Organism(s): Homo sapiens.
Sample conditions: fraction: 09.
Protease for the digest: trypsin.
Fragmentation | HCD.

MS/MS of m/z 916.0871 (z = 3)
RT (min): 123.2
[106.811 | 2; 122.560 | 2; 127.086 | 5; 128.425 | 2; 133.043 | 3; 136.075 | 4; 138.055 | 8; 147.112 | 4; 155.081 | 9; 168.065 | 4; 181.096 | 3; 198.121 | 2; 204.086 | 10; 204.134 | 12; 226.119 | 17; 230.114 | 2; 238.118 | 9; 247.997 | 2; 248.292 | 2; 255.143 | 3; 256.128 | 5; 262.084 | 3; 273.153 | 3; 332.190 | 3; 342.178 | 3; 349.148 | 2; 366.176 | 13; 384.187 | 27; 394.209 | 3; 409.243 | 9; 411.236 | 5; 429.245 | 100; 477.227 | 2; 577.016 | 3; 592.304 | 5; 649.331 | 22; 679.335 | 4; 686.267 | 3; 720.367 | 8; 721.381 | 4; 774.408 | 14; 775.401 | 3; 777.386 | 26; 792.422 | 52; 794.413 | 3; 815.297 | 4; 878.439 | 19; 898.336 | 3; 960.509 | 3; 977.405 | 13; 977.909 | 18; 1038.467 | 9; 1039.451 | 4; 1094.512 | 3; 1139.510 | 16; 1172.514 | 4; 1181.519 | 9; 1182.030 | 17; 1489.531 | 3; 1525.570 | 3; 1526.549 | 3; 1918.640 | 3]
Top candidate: GPTQPPTLPAGSGSNDETC(cam)TGAGYPQGK isolated at M+1
Posterior probability: 0.90
Modifications: carbamidomethylation on C19
Chemical formula: C114H177N33O44S
Monoisotopic mass: 2744.2348 Da
Share of listed intensity explained: 84%
Bond coverage: 17 of 27
From protein: Eukaryotic peptide chain release factor GTP-binding subunit ERF3B (GSPT2, Q8IYD1)
Organism: Homo sapiens
Neutral mass: 2745.239 Da (M+1 peak)
Order not fixed by the main ion series: G1-P2, P5-T7, P9-A10, G11-E17
Fragment ions: 127.09: a(2); 133.04: immonium C(cam); 136.08: immonium Y; 147.11: y(1); 155.08: b(2); 198.12: QP-CO internal; 204.13: y(2); 226.12: QP internal; 230.11: TQ internal; 238.12: b(3)-H2O; 256.13: b(3); 262.08: TC(cam) internal; 332.19: y(3); 349.15: GAGY internal; 366.18: b(4)-H2O; 384.19: b(4); 409.24: PPTL internal; 411.24: y(4)-H2O; 429.25: y(4); 592.30: y(5); 649.33: y(6); 679.34: b(7); 720.37: y(7); 774.41: b(8)-H2O; 775.40: b(8)-NH3; 777.39: y(8); 792.42: b(8); 878.44: y(9); 960.51: b(10); 977.41: y(20)++; 977.91: y(20)++ iso1; 1038.47: y(10); 1139.51: y(11); 1172.51: y(24)-H2O++; 1181.52: y(24)++; 1182.03: y(24)++ iso1